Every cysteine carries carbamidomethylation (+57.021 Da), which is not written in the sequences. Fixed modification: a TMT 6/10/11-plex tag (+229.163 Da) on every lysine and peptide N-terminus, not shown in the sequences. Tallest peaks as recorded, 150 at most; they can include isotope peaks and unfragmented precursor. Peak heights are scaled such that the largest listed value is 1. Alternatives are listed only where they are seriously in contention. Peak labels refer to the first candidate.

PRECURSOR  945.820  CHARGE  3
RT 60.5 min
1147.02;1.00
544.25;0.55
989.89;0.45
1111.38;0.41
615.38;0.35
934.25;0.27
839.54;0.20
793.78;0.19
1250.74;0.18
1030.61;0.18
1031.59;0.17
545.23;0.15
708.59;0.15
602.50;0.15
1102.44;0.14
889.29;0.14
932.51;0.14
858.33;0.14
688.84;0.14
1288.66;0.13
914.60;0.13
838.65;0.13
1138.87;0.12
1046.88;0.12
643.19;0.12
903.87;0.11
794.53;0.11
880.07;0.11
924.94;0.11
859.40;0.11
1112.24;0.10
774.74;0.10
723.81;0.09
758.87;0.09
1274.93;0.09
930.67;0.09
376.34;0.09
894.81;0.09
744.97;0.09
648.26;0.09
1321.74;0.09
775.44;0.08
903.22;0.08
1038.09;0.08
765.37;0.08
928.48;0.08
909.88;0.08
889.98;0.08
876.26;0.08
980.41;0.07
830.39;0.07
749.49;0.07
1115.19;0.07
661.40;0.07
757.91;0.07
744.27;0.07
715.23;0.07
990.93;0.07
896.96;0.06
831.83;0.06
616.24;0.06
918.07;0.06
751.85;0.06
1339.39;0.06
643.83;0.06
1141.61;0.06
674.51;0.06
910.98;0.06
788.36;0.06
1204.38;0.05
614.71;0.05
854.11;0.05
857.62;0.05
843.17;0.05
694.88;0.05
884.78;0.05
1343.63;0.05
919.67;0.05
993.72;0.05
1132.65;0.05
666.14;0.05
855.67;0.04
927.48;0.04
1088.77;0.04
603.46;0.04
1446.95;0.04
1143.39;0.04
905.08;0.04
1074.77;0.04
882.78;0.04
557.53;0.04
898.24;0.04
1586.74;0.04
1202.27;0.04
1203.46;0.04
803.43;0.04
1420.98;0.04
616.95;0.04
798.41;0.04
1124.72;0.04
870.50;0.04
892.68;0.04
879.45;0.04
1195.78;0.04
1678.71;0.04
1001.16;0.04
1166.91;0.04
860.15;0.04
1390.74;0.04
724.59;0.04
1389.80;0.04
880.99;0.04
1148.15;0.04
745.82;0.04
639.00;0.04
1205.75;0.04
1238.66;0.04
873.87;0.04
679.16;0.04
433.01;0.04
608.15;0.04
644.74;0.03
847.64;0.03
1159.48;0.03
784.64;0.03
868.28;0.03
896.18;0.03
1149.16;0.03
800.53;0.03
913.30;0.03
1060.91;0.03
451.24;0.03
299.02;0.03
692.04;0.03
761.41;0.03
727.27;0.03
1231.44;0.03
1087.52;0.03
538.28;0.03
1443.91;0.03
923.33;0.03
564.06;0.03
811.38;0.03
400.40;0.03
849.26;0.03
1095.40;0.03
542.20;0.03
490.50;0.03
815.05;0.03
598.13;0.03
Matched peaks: 376.34: y1, 544.25: y3, 615.38: y4, 858.33: y6, 1030.61: y8, 1159.48: y9, 1288.66: y10, 602.50: b6^2+, 688.84: b8^2+, 723.81: b9^2+, 774.74: b10^2+, 903.87: b12^2+, 989.89: b14^2+, 1046.88: b15^2+, 1111.38: b16^2+, 1147.02: b17^2+, 545.23: y3 isotope, 616.24: y4 isotope
Assignment: QKETEEATATEEGDNEAPAK (99%)
PTMs: only the fixed ones; Calculated monoisotopic mass: 2834.4390 Da; From protein: DNA-directed RNA polymerase I subunit RPA43 (PAPYR_10513, A0ABQ8U8G3); Taxon: Paratrimastix pyriformis; Neutral mass: 2834.438 Da; Stretches of unproven order: Q1-E6, A7-T8, G13-D14, P18-A19

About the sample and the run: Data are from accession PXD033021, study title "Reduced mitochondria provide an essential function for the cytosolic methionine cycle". The sample comes from Paratrimastix pyriformis. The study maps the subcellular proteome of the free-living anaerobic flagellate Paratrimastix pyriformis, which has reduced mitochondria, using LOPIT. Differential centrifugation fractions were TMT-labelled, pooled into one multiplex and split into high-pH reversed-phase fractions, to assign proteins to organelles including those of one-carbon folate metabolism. Experimental condition: material: cells; tmt channels: differential centrifugation subcellular fractions (LOPIT). Digestion of the proteins employed trypsin. Acquisition details: instrument Orbitrap Fusion, fragmentation CID. Fragment tolerance: 0.5 m/z.